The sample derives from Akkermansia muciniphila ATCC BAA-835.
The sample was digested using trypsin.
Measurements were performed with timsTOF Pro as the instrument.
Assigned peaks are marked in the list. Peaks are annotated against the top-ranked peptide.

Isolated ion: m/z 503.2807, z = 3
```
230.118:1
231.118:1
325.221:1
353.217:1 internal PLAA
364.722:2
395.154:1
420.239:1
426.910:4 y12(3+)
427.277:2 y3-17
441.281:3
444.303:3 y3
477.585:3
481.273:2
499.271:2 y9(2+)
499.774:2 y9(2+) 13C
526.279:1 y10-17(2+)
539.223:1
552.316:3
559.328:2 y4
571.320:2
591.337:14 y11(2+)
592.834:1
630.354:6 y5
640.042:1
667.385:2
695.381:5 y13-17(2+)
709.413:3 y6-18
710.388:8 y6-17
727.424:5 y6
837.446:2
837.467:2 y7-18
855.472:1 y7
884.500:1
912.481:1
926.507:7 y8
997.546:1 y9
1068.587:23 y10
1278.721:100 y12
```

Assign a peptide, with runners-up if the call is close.
TQPLAAAQPADLRR, probability 99%